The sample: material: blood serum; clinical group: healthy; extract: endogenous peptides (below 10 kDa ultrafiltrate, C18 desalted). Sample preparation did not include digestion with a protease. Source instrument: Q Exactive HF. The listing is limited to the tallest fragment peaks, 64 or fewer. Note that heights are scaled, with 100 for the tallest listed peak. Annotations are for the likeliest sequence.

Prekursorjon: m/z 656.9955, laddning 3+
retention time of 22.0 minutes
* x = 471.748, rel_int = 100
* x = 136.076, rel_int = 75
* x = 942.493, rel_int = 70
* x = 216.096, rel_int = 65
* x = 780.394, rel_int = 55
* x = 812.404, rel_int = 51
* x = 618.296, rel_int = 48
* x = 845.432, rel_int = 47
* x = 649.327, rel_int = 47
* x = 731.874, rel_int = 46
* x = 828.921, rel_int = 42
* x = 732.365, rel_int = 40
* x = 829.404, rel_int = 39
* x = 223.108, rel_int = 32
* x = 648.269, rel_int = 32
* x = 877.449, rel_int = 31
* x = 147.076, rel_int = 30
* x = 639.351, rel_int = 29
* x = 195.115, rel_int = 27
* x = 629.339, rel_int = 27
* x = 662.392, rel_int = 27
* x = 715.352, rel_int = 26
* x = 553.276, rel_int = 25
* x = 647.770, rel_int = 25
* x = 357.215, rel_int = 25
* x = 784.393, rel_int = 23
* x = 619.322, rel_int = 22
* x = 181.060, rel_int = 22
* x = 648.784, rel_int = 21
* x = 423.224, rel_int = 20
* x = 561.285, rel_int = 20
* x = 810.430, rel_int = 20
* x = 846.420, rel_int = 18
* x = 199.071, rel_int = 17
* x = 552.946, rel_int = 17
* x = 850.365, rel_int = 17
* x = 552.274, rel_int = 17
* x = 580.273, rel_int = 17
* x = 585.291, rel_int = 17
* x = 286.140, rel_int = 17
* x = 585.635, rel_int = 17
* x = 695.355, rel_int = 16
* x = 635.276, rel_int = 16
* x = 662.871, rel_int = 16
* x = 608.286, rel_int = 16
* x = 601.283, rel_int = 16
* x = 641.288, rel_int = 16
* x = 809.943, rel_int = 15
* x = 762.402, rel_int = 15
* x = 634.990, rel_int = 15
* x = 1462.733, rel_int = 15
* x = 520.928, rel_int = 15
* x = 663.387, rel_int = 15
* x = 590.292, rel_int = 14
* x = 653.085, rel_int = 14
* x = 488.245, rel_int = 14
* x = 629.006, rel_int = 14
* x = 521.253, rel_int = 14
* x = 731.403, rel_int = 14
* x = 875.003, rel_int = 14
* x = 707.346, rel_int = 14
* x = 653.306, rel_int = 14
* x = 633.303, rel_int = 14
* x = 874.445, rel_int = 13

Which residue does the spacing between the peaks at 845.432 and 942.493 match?
Gap 97.061: proline (P), residue mass 97.053.

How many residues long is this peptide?
The peptide has 17 residues.

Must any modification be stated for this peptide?
Nope.

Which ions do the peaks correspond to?
| m/z | ion |
|---|---|
| 147.076 | y1+ +Q |
| 845.432 | y7+ |
| 423.224 | y7++ |
| 942.493 | y8+ +P |
| 471.748 | y8++ |
| 553.276 | y9++ +Y |
| 1462.733 | y12+ +PPY |
| 731.874 | y12++ |
| 780.394 | y13++ +P |
| 828.921 | y14++ +P |
| 552.946 | y14+++ |
| 877.449 | y15++ +P |
| 216.096 | b2+ +SQ |
| 199.071 | b2-NH3+ |
| 846.420 | b8-H2O+ |
| 618.296 | PPPYY internal |
| 715.352 | PPPPYY internal |
| 136.076 | Y immonium |

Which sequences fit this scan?
SQPPPPPYYPPEDKKTQ
Conf.: 0.99